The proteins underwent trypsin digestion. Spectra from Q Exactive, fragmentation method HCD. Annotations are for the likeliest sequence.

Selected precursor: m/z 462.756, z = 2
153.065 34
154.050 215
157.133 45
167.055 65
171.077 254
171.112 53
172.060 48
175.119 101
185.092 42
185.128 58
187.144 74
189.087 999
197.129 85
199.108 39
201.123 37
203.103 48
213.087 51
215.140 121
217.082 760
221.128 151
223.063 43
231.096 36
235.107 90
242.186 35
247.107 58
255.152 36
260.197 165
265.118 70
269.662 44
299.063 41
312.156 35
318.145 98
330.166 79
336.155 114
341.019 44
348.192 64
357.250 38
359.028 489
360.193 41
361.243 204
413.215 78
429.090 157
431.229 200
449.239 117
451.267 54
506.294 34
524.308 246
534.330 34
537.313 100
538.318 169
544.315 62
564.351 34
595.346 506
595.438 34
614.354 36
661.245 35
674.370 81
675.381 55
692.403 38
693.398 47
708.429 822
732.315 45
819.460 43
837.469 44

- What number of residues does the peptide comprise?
  It contains 8 residues.

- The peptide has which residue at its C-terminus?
  It is lysine (K).

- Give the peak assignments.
  y2	260.197
y3	361.243
y4	524.308
y5	595.346
y6	708.429
y7	837.469
b2	217.082
b3	330.166
y2-H2O	242.186
y4-H2O	506.294
y7-H2O	819.460
b3-H2O	312.156
a2	189.087
int(LA-CO)	157.133
int(LA)	185.128
int(TI-CO)	187.144
int(TI-H2O)	197.129
int(TI)	215.140
int(AY)	235.107
int(YT-H2O)	247.107
int(YT)	265.118
int(AYT-H2O)	318.145
int(AYT)	336.155
int(LAY)	348.192
int(LAYT)	449.239

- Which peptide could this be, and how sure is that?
  SELAYTIK [secure, 99%]

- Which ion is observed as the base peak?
  The ion at m/z 189.087 is a2, corresponding to the first 2 residues (SE), charge 1+, minus CO.

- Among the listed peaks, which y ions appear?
  y2, y3, y4, y5, y6 and y7.